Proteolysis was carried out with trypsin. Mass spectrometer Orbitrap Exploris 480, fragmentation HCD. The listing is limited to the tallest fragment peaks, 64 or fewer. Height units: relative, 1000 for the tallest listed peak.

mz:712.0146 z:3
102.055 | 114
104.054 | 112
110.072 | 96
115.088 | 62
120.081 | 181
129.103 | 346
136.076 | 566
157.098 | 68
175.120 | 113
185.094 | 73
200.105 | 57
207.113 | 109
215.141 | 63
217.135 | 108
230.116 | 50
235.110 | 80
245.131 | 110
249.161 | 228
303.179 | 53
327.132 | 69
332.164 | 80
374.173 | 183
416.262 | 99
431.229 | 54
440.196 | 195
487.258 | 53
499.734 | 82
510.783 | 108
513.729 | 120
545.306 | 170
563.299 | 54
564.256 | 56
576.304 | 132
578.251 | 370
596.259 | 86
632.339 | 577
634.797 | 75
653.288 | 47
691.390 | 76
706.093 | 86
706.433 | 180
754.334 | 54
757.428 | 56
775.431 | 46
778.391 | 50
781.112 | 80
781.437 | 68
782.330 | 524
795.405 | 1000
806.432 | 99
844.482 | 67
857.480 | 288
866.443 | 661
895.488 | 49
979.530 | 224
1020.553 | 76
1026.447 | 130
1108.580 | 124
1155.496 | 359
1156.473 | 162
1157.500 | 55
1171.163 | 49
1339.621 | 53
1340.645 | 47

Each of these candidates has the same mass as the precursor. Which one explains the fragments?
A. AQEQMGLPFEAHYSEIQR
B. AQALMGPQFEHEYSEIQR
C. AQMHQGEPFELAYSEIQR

Best fit: C
Per candidate, the matched b and y ions number 8 for A, 8 for B and 20 for C.

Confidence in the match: confident, 99%
Peak assignments:
102.055: immonium E
104.054: immonium M
110.072: immonium H
120.081: immonium F
136.076: immonium Y
175.120: y1
200.105: b2
207.113: int AY-CO
217.135: int PF-CO
235.110: int AY
245.131: int PF
303.179: y2
374.173: int EPF
416.262: y3
440.196: b8 2+
487.258: int PFEL
513.729: b9 2+
545.306: y4
578.251: b10 2+
596.259: b5
632.339: y5
634.797: b11 2+
653.288: b6
754.334: a7
782.330: b7
795.405: y6
866.443: y7
979.530: y8
1026.447: b9
1108.580: y9
1155.496: b10
1339.621: b12